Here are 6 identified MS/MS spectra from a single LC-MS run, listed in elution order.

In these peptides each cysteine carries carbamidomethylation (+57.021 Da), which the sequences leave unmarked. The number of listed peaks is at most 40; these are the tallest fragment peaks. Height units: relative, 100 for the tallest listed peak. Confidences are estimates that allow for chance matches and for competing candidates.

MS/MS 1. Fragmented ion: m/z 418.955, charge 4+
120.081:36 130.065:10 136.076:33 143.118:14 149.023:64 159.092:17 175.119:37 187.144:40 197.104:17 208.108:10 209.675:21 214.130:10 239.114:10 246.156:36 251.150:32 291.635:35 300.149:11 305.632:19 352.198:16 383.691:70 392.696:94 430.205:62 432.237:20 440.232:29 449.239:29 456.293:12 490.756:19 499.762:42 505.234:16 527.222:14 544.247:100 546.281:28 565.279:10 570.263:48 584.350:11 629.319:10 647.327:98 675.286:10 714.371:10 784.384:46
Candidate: GRTN[+0.9840]NMTLHTNWAR
Match probability: 0.85
Alternative assignments: GRTNN[+0.9840]MTLHTNWAR (0.10)
Too few site-determining ions to place the modification firmly.
Bond coverage: 11 of 13
Source protein: NAD-reducing hydrogenase HoxS subunit beta (hoxH, P22320)
Peak labels for the first candidate: b5 at 544.247; y5 at 647.327; y6^2+ at 392.696; y6-H2O^2+ at 383.691; b4 at 430.205; y6 at 784.384; y8^2+ at 499.762; y1 at 175.119; y2 at 246.156; int(LH) at 251.150; y7-H2O^2+ at 440.232; y7^2+ at 449.239; y4 at 546.281; y3 at 432.237; y8-H2O^2+ at 490.756; immonium W at 159.092; b2-NH3 at 197.104; int(TLH) at 352.198; b9-NH3^2+ at 505.234; b5-NH3 at 527.222; int(HT) at 239.114; b2 at 214.130; y9^2+ at 565.279; y3-NH3^2+ at 208.108; y5-H2O at 629.319; b6 at 675.286

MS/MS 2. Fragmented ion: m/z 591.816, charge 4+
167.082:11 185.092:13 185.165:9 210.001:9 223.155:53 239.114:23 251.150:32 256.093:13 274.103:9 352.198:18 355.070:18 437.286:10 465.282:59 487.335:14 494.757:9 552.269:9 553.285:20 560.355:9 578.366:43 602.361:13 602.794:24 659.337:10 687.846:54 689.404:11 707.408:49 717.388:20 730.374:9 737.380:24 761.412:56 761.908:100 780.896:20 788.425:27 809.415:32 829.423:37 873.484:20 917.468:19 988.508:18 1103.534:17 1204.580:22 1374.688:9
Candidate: HTLIIEPSVGLTDAEADDIARK
Match probability: 0.99
Alternative assignments: none found
Bond coverage: 17 of 21
Source protein: Succinate--CoA ligase [ADP-forming] subunit beta (sucC, Q0KE75)
Cleavage: one end was not made by the enzyme
Peak labels: b4 at 465.282; y13^2+ at 687.846; b6 at 707.408; b5 at 578.366; y16^2+ at 829.423; y7 at 788.425; y14^2+ at 737.380; y11^2+ at 602.794; b2 at 239.114; y11 at 1204.580; y15^2+ at 780.896; y16^3+ at 553.285; y6 at 717.388; b8-H2O at 873.484; y8 at 917.468; y9 at 988.508; b3 at 352.198; y10 at 1103.534; y4 at 487.335; y5 at 602.361; int(PS) at 185.092; int(PS-H2O) at 167.082; b6-H2O at 689.404; y12^2+ at 659.337; a4 at 437.286; b5-H2O at 560.355; y13 at 1374.688; y9^2+ at 494.757; y10^2+ at 552.269

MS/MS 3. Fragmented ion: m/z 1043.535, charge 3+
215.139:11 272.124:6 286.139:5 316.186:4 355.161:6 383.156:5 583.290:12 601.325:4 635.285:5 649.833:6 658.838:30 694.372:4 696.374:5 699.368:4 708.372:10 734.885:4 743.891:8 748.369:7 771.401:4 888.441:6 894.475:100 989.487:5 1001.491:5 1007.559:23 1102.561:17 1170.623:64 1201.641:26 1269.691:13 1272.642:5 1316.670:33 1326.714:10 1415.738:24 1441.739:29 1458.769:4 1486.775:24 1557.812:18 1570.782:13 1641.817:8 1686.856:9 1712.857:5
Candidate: TLTTEEGRTLVDVAAEN[+0.9840]GVYIPTLCYLK at M+1
Match probability: 0.90
Alternative assignments: none found
Bond coverage: 17 of 27
Source protein: NAD-reducing hydrogenase HoxS subunit gamma (hoxU, P22318)
Peak labels: y7 at 894.475; y9 at 1170.623; b12 at 1316.670; b12^2+ at 658.838; y12 at 1441.739; b11 at 1201.641; b13 at 1415.738; b14 at 1486.775; y8 at 1007.559; b15 at 1557.812; y13 at 1570.782; y10 at 1269.691; y4 at 583.290; b2 at 215.139; b13^2+ at 708.372; y11 at 1326.714; b16 at 1686.856; y14 at 1641.817; b14^2+ at 743.891; int(PTLCYL) at 748.369; int(AAE) at 272.124; b12-H2O^2+ at 649.833; b8 at 888.441; y15 at 1712.857; b9 at 989.487; int(PTLCY) at 635.285; y5 at 696.374; int(DVA) at 286.139; b14-H2O^2+ at 734.885; b13-H2O^2+ at 699.368; b11^2+ at 601.325; b3 at 316.186

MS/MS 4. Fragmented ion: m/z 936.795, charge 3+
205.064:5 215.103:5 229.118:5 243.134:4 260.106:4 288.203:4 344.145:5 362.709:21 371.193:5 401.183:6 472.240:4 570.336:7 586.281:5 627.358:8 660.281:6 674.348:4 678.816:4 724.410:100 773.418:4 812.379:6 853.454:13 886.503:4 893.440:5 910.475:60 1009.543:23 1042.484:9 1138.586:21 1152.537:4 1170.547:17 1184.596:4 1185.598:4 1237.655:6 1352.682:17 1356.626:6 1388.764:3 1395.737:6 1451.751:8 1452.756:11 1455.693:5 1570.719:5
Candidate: IEQTGGPEVMQWVDVEVGEPGPGQLR at M+1
Match probability: 0.99
Alternative assignments: none found
Bond coverage: 18 of 25
Source protein: Quinone oxidoreductase (H16_A0933, Q0KD42)
Peak labels: y7 at 724.410; y9 at 910.475; y10 at 1009.543; y7^2+ at 362.709; y11 at 1138.586; b11 at 1170.547; y13 at 1352.682; y8 at 853.454; y14 isotope at 1452.756; b10 at 1042.484; y6 at 627.358; y14 at 1451.751; y5 at 570.336; b12 at 1356.626; int(WVD) at 401.183; y12 at 1237.655; b8 at 812.379; int(DVE) at 344.145; b9-H2O at 893.440; b14 at 1570.719; int(VD) at 215.103; int(EV) at 229.118; b6 at 586.281; b3 at 371.193; b13 at 1455.693; b11-H2O at 1152.537; b2 at 243.134; b4 at 472.240; int(MQ) at 260.106; y2 at 288.203

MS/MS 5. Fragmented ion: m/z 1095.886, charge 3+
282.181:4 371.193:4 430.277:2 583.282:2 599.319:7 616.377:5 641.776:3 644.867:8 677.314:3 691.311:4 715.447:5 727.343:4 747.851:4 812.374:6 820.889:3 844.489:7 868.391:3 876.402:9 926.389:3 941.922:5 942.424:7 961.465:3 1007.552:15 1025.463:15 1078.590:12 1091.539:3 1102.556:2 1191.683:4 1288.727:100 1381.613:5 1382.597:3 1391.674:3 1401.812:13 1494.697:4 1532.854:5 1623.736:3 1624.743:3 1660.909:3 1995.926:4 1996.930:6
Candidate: AAWNAM[+15.9949]QHVPCVLEQMLPLAYEVSVLAAR at M+2
Match probability: 0.99
Alternative assignments: none found
Bond coverage: 16 of 28
Source protein: N5-carboxyaminoimidazole ribonucleotide synthase (purK, Q0KE51)
Peak labels: y12 at 1288.727; b9 at 1025.463; y9 at 1007.552; y13 at 1401.812; y10 at 1078.590; b15^2+ at 876.402; y12^2+ at 644.867; b16^2+ isotope at 942.424; y8 at 844.489; b14^2+ at 812.374; b17 isotope at 1996.930; y14 at 1532.854; y6 at 616.377; b16^2+ at 941.922; b12 at 1381.613; y7 at 715.447; b12^2+ at 691.311; b17 at 1995.926; int(PLA) at 282.181; b13^2+ at 747.851; int(PCVLEQ) at 727.343; int(LEQ) at 371.193; b13 at 1494.697; y11 at 1191.683; b14 isotope at 1624.743; b8 at 926.389; b14 at 1623.736; b9-CH4SO at 961.465; y15 at 1660.909; b11^2+ at 641.776; y4 at 430.277

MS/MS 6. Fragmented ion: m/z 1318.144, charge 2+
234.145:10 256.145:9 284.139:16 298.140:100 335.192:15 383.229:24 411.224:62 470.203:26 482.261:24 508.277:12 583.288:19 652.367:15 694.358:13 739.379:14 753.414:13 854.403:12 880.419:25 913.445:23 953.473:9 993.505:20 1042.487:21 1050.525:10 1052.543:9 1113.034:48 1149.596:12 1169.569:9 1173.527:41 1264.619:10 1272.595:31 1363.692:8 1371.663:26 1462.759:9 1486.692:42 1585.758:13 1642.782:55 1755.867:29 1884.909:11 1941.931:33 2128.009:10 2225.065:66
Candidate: PAELPWGELGVDVVMECTGLFTSK
Match probability: 0.99
Alternative assignments: none found
Bond coverage: 19 of 23
Cleavage: one end was not made by the enzyme
Peak labels: b3 at 298.140; y20 at 2225.065; b4 at 411.224; y15 at 1642.782; y20^2+ at 1113.034; y13 at 1486.692; y10 at 1173.527; y18 at 1941.931; y11 at 1272.595; y16 at 1755.867; int(PWGE) at 470.203; y12 at 1371.663; b8 at 880.419; y4 at 482.261; a4 at 383.229; y8 at 913.445; y9 at 1042.487; b9 at 993.505; int(PWGEL) at 583.288; int(PW) at 284.139; y3 at 335.192; y6 at 652.367; y14 at 1585.758; b6 at 694.358; y7 at 753.414; b11 at 1149.596; b5 at 508.277; y17 at 1884.909; b12 at 1264.619; y19 at 2128.009; y2 at 234.145; b10 at 1050.525; int(PW-CO) at 256.145; b14 at 1462.759; y21^2+ at 1169.569; b13 at 1363.692

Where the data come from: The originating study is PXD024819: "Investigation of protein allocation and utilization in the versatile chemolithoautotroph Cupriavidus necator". Organism(s): Cupriavidus necator H16. Sample details: strain: H16 (DSM 428); genome: GCA_000009285.2; material: whole cells; setting: chemostat steady state; medium: minimal medium, ammonium limitation (fructose carbon source); dilution rate: 0.20 per hour. Enzyme used for proteolysis: trypsin. Spectra were acquired by HCD fragmentation; the instrument was Q Exactive HF.